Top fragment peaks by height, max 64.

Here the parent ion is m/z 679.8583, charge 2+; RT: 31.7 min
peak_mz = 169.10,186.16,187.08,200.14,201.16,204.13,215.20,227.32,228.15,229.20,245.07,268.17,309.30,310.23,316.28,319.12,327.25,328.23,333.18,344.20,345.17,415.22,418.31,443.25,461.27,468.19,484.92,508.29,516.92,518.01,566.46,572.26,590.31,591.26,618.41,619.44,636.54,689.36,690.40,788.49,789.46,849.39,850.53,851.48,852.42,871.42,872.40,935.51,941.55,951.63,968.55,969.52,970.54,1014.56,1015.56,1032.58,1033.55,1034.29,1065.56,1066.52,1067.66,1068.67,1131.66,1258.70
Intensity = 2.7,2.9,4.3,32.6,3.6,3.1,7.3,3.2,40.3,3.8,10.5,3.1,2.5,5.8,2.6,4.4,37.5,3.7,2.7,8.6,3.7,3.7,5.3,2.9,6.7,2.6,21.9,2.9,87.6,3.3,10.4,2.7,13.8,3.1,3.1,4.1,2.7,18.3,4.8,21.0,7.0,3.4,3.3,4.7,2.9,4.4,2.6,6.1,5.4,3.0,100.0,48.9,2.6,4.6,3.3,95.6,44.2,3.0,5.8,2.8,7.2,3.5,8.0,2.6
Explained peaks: 333.18 y3+, 461.27 y4+, 590.31 y5+, 689.36 y6+, 788.49 y7+, 935.51 y8+, 1032.58 y9+, 516.92 y9++, 1131.66 y10+, 566.46 y10++, 228.15 b2+, 327.25 b3+, 215.20 y2-NH3+, 316.28 y3-NH3+, 443.25 y4-H2O+, 572.26 y5-H2O+, 1014.56 y9-H2O+, 309.30 b3-H2O+, 310.23 b3-NH3+, 200.14 a2+, 591.26 y5+ M+1, 690.40 y6+ M+1, 789.46 y7+ M+1, 1033.55 y9+ M+1
Possible peptides:
1. NLVPM[Oxidation]VVEQTGR: almost certain, 99%
Modifications: oxidation on M5 | Formula: C57H99N17O19S | Precursor mass error: -0.2 ppm | Bonds covered: 8 of 11 | Neutral mass: 1357.702 Da | Cleavage: one end was not made by the enzyme | Residues whose order the peaks leave open: N1-L2, T10-R12

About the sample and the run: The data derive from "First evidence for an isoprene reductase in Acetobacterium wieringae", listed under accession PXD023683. Sample details: organism: enrichment culture (Acetobacterium wieringae and Comamonas sp.); material: cells; medium: H2/bicarbonate minimal medium; treatment: isoprene; time: 10 days. Enzyme used for proteolysis: trypsin. Run on Orbitrap Fusion Lumos, fragmented with HCD. MS2 resolution: low (0.5 m/z tolerance).